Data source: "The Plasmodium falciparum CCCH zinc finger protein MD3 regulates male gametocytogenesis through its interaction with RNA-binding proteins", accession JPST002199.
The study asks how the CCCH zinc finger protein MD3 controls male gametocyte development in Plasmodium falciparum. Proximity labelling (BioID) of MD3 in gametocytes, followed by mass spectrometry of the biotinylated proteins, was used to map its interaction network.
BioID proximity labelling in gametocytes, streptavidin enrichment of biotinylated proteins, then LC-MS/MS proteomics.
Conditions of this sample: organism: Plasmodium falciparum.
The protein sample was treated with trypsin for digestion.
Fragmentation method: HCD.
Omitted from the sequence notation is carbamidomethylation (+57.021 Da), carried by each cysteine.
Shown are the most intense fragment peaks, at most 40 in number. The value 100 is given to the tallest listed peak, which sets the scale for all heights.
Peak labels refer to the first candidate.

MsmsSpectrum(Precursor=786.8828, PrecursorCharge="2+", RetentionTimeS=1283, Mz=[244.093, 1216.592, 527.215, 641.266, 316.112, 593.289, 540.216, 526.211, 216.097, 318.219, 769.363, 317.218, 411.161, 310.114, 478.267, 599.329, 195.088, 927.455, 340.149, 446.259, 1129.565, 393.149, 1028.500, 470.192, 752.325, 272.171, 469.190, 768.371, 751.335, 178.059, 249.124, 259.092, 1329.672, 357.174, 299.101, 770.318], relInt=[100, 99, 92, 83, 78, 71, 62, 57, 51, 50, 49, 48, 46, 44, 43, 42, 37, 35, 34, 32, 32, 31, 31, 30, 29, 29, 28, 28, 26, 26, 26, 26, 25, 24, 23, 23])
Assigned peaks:
272.171  y2
599.329  y5
927.455  y8
1028.500  y9
1129.565  y10
1216.592  y11
1329.672  y12
244.093  b2
357.174  b3
340.149  b3-NH3
216.097  a2
Possible sequences:
#1 NEISTTNDVNNVPR	near certain, 99%
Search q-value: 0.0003